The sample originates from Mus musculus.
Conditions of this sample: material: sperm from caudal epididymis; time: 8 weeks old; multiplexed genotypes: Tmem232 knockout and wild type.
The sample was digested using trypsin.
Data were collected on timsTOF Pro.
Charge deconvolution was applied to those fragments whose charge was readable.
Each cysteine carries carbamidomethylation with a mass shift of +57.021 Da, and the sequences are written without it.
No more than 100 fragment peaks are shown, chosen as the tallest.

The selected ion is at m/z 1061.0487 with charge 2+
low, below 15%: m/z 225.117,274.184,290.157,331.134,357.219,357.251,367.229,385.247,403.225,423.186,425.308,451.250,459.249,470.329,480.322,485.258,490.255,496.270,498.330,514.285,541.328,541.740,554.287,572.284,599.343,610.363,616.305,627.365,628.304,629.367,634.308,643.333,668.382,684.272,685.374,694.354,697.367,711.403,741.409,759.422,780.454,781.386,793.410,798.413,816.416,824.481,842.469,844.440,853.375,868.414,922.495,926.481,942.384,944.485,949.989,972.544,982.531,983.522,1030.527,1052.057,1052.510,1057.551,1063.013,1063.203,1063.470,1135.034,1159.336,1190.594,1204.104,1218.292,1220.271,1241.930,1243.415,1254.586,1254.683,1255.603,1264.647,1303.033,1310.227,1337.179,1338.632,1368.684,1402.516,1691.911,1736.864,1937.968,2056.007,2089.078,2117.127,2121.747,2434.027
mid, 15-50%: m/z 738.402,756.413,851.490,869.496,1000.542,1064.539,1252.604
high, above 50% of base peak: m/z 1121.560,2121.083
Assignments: y2 274.184 | y3 403.225 | y4 490.255 | y6 694.354 | y7 781.386 | y8 868.414 | y10 1064.539 | y11 1121.560 | y12 1252.604 | y16 1736.864 | b4 385.247 | b5 498.330 | b6 627.365 | b7 756.413 | b8 869.496 | b9 1000.542 | b10 1057.551 | b4-H2O 367.229 | b5-H2O 480.322 | b7-H2O 738.402 | b8-H2O 851.490 | b9-H2O 982.531 | a4 357.251 | a9 972.544 | p-H2O++ 1052.057 | p 2121.083 | internal-ILEE 485.258
Sequence: LASILEELMGPVSSGFSEVR
Reliability: confident
Mods: none | Error: +0.2 ppm | Matched intensity: 65% | Backbone bonds with an ion: 13 of 19 | Protein match: Protein Niban 1 (Niban1, Q3UW53) | Protein's organism: Mus musculus | Measured neutral mass: 2120.083 Da | Cleavage: one end was not made by the enzyme | Residues the ladder does not order: L1-I4, P11-V12, G15-F16, V19-R20